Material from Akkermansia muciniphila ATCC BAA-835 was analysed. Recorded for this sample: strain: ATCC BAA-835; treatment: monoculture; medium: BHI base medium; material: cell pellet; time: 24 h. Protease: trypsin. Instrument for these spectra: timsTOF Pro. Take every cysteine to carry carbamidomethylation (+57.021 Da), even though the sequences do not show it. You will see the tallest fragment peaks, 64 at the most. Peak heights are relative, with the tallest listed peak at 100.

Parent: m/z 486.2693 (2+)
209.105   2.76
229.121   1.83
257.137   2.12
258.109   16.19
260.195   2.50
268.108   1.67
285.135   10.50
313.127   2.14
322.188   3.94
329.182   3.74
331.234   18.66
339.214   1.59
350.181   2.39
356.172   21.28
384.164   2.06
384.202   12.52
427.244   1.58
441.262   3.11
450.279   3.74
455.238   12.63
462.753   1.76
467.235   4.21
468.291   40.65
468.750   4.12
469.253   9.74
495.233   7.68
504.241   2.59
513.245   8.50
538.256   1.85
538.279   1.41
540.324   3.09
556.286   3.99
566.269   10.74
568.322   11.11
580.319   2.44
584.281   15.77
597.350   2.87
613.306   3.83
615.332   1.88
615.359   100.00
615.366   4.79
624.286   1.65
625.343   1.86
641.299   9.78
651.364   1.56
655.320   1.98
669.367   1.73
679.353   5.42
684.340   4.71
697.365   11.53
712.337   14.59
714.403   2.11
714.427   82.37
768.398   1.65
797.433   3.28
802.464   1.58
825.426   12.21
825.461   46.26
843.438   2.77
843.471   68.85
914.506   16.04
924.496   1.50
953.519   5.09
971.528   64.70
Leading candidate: GAEVFHALK - 99%
Formula: C45H70N12O12
Monoisotopic mass: 970.5236 Da
Error: +0.4 ppm
Matched intensity: 80%
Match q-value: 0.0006
Protein match: Enolase (eno, B2UQE2)
Protein positions: 184-192
Specificity: one end was not made by the enzyme
What each peak is:
209.105   2.76 n/a
229.121   1.83 n/a
257.137   2.12 int. FH-CO
258.109   16.19 b3
260.195   2.50 y2
268.108   1.67 n/a
285.135   10.50 int. FH
313.127   2.14 n/a
322.188   3.94 int. HAL
329.182   3.74 n/a
331.234   18.66 y3
339.214   1.59 n/a
350.181   2.39 n/a
356.172   21.28 int. FHA
384.164   2.06 n/a
384.202   12.52 int. VFH
427.244   1.58 n/a
441.262   3.11 n/a
450.279   3.74 y4-H2O
455.238   12.63 int. VFHA
462.753   1.76 n/a
467.235   4.21 n/a
468.291   40.65 y4
468.750   4.12 n/a
469.253   9.74 int. FHAL
495.233   7.68 n/a
504.241   2.59 b5
513.245   8.50 int. EVFH
538.256   1.85 n/a
538.279   1.41 n/a
540.324   3.09 n/a
556.286   3.99 n/a
566.269   10.74 n/a
568.322   11.11 n/a
580.319   2.44 n/a
584.281   15.77 n/a
597.350   2.87 n/a
613.306   3.83 a6
615.332   1.88 n/a
615.359   100.00 y5
615.366   4.79 n/a
624.286   1.65 n/a
625.343   1.86 n/a
641.299   9.78 b6
651.364   1.56 n/a
655.320   1.98 n/a
669.367   1.73 n/a
679.353   5.42 n/a
684.340   4.71 a7
697.365   11.53 n/a
712.337   14.59 b7
714.403   2.11 n/a
714.427   82.37 y6
768.398   1.65 n/a
797.433   3.28 n/a
802.464   1.58 n/a
825.426   12.21 b8
825.461   46.26 y7-H2O
843.438   2.77 n/a
843.471   68.85 y7
914.506   16.04 y8
924.496   1.50 n/a
953.519   5.09 n/a
971.528   64.70 precursor